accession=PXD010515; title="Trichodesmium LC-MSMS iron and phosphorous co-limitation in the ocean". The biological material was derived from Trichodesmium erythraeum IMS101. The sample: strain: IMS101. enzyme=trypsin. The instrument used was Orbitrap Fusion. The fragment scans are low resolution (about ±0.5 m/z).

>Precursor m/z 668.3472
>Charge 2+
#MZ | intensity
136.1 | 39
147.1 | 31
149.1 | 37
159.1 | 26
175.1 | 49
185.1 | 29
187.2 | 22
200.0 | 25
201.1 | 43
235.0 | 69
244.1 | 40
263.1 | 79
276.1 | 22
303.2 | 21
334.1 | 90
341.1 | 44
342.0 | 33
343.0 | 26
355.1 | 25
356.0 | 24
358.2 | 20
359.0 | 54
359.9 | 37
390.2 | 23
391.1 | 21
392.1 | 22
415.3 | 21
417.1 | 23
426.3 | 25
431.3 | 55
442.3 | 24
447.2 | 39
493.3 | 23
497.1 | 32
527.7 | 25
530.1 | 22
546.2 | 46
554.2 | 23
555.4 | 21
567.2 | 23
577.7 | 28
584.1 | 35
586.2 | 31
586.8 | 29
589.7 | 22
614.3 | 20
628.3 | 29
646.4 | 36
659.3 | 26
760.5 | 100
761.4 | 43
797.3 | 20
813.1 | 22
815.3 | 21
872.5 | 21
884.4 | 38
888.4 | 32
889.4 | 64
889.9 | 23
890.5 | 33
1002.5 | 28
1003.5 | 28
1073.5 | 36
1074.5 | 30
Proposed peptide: DFALETIDKQR (almost certain, 99%)
Modified residues: none
Calculated monoisotopic mass: 1334.6830 Da
Error: -2.4 ppm
Intensity explained: 35%
Measured neutral mass: 1334.680 Da
Residues the ladder does not order: D1-F2, T6-I7
Peak assignments:
mz,ion
175.1,y1
235.0,a2
263.1,b2
303.2,y2
334.1,b3
431.3,y3
447.2,b4
546.2,y4
760.5,y6
761.4,y6 isotope
889.4,y7
1002.5,y8
1073.5,y9
1074.5,y9 isotope